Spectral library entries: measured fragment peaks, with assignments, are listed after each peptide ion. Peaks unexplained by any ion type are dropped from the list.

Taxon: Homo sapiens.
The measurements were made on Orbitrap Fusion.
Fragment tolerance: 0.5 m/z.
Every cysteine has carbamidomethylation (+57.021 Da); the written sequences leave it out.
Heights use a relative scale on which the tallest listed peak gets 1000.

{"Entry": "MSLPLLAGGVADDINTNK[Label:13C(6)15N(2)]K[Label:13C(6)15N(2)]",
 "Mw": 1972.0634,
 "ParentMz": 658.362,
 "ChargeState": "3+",
 "peaks": [[1247.56,1000,"y12"],[1034.48,980,"y9"],[219.08,780,"b2"],[314.12,752,"b3-H2O"],[524.26,730,"b5-H2O"],[1318.61,724,"y13"],[821.62,681,"y16++"],[716.51,591,"y14++"],[963.43,558,"y8"],[1035.46,554,"y9 M+1"],[620.38,539,"y5"],[1248.53,453,"y12 M+1"],[1133.55,447,"y10"],[1319.61,420,"y13 M+1"],[603.29,413,"y5-NH3"],[191.10,412,"a2"],[848.50,384,"y7"],[332.14,358,"b3"],[733.37,343,"y6"],[1431.71,338,"y14"],[624.39,328,"y12++"],[548.08,323,"y16+++"],[964.45,255,"y8 M+1"],[525.30,255,"b5-H2O M+1"],[1190.56,248,"y11"],[405.23,243,"y3"],[1432.70,237,"y14 M+1"],[1191.52,215,"y11 M+1"]]}
Match confidence: high

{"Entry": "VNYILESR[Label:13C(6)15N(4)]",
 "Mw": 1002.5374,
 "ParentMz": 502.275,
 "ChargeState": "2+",
 "peaks": [[136.09,1000,"immonium Y"],[514.28,305,"y4"],[790.42,281,"y6"],[214.15,258,"b2"],[272.16,225,"y2"],[185.14,220,"y1"],[627.38,206,"y5"],[197.11,170,"b2-NH3"],[791.44,118,"y6 M+1"],[904.42,107,"y7"],[254.19,87,"y2-H2O"],[515.31,78,"y4 M+1"],[167.01,76,"y1-H2O"]]}
Match confidence: fairly high

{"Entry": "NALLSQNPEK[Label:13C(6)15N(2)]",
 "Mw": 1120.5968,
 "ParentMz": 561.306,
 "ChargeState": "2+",
 "peaks": [[381.15,1000,"y3"],[158.09,991,"a2"],[823.37,814,"y7"],[710.26,783,"y6"],[299.14,772,"b3"],[186.08,680,"b2"],[936.43,655,"y8"],[137.10,442,"y1-H2O"],[155.07,411,"y1"],[824.40,331,"y7 M+1"],[711.25,296,"y6 M+1"],[169.07,277,"b2-NH3"],[937.40,270,"y8 M+1"],[495.32,247,"y4 or y9-H2O++"],[282.11,218,"b3-NH3"],[382.12,180,"y3 M+1"],[284.12,156,"y2"],[281.12,154,"b3-H2O"]]}
Match confidence: high